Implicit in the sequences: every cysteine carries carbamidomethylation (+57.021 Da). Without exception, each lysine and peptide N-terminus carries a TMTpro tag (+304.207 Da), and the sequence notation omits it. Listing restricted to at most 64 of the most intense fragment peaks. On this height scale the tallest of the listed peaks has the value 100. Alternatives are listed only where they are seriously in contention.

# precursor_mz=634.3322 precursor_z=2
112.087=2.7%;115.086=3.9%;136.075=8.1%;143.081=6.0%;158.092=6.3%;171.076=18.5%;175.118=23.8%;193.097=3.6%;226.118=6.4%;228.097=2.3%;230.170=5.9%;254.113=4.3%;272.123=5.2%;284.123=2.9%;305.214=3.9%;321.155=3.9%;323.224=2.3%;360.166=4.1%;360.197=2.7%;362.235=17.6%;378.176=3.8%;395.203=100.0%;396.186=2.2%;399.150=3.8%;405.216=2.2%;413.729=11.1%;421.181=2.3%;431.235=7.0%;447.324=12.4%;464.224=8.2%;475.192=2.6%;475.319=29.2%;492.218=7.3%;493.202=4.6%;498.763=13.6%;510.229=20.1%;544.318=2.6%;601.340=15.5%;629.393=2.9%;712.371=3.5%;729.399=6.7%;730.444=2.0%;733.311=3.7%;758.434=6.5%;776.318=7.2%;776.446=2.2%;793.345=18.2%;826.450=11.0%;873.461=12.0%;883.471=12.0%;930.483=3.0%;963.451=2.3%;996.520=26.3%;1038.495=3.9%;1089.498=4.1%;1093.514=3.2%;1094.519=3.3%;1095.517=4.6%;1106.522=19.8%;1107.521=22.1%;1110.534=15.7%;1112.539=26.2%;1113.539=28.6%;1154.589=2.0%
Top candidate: GIPGEDGYR
Confidence: 99%
PTMs: only the fixed ones; Chemical formula: C49[13C]7H87N13[15N]2O18; Theoretical neutral mass: 1266.6529 Da; Protein's organism: Homo sapiens; Precursor neutral mass: 1266.650 Da; Order not fixed by the main ion series: P3-G4
Peak labels: 112.09 Imm-R-NH3, 136.08 Imm-Y, 158.09 y1-NH3, 175.12 y1, 284.12 internal PGE, 305.21 cleaved tag, 321.16 y2-NH3, 362.24 b1, 378.18 y3-NH3, 395.20 y3, 399.15 internal PGED, 447.32 a2, 475.32 b2, 492.22 y4-H2O, 493.20 y4-NH3, 510.23 y4, 629.39 b4, 730.44 a5, 758.43 b5, 776.32 y7-NH3, 793.35 y7, 873.46 b6, 930.48 b7

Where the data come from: Organism of origin: Homo sapiens. The digesting enzyme was trypsin. MS/MS on Orbitrap Exploris 480, fragmentation by HCD.